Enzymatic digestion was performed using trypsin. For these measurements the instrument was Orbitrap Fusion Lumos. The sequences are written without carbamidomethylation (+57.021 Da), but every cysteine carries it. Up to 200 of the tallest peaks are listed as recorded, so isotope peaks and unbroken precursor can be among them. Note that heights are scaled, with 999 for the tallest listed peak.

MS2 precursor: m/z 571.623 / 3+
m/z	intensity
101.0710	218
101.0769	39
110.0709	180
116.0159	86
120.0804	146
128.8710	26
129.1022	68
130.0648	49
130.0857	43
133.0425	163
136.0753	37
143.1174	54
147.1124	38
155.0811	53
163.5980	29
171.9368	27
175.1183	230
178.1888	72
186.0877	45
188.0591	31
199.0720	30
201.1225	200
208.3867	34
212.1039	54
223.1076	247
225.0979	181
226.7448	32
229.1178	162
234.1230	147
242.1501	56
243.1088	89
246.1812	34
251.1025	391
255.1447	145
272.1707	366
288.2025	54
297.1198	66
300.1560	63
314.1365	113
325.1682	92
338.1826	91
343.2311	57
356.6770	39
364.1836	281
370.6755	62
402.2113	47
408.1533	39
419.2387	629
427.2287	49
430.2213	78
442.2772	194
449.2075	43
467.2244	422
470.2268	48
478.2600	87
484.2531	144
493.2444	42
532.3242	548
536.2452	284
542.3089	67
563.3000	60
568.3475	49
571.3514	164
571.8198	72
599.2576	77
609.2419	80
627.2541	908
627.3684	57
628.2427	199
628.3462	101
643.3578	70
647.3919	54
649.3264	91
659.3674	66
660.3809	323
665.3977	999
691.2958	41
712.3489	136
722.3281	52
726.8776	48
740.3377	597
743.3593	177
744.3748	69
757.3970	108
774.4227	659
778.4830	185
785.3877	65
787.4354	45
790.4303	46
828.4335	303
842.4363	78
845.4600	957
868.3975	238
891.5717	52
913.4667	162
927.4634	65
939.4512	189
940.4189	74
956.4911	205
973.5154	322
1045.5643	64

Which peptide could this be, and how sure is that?
1) HSLECIQANQIFPR: confident, 99%

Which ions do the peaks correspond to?
immonium Q at 101.0710; immonium H at 110.0709; immonium F at 120.0804; immonium C(cam) at 133.0425; y1 at 175.1183; int(AN) at 186.0877; int(SL) at 201.1225; b2 at 225.0979; int(IQ) at 242.1501; int(NQ) at 243.1088; y2-17 at 255.1447; y2 at 272.1707; b3 at 338.1826; b6^2 at 370.6755; y3-17 at 402.2113; y3 at 419.2387; int(IQAN) at 427.2287; b4-18 at 449.2075; b4 at 467.2244; y4 at 532.3242; a5 at 599.2576; b5-18 at 609.2419; b5 at 627.2541; y5-17 at 643.3578; y5 at 660.3809; b12-18^2 at 712.3489; b6-18 at 722.3281; b6 at 740.3377; y6-17 at 757.3970; y6 at 774.4227; y7-17 at 828.4335; y7 at 845.4600; b7 at 868.3975; y8-17 at 956.4911; y8 at 973.5154

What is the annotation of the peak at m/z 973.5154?
The identity of the m/z 973.5154 peak is y8: the last 8 residues (QANQIFPR), charge 1+.

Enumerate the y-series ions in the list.
y1, y2, y3, y4, y5, y6, y7 and y8.